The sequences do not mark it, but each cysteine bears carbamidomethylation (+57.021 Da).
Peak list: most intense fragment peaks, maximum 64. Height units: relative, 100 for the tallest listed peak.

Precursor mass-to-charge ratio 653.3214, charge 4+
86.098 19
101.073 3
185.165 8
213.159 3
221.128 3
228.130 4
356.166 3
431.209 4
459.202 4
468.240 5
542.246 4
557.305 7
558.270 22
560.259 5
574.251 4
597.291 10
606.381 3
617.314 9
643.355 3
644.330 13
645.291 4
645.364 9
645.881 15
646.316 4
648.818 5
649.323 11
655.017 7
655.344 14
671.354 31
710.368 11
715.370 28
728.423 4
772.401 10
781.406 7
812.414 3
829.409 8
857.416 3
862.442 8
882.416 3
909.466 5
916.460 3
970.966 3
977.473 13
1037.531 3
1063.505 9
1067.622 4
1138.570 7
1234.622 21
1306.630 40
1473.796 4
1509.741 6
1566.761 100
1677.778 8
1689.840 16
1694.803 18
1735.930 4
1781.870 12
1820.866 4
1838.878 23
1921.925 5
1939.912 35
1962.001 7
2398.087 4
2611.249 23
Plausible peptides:
1. VICQGITGSQGSFHTQQAIEYGTK [0.50]
2. VICQGITGSQGSFHTQQALEYGTK [0.50]
I/L variants: identical fragment masses.
Peak annotations, taking the likeliest candidate:
86.098 → immonium L/I
185.165 → a2
213.159 → b2
459.202 → int(ICQG)
468.240 → y4
558.270 → b5
597.291 → y5
643.355 → a6
648.818 → parent-H2O++++
671.354 → b6
710.368 → y6
772.401 → b7
781.406 → y7
829.409 → b8
882.416 → y16-H2O++
909.466 → y8
916.460 → b9
1037.531 → y9
1063.505 → b20-NH3++
1138.570 → y10
1509.741 → y13
1566.761 → y14
1677.778 → y15-NH3
1694.803 → y15
1781.870 → y16
1820.866 → y17-H2O
1838.878 → y17
1921.925 → y18-H2O
1939.912 → y18
2398.087 → y22

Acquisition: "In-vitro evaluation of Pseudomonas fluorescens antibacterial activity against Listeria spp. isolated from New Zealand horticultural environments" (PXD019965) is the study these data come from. Organism of origin: Pseudomonas fluorescens. The sample: material: cells; medium: BHI broth; time: 24 h growth; extract: whole-cell lysate, tryptic digest. Proteins were cut into peptides with trypsin. The experiment used TripleTOF 6600 as its mass spectrometer.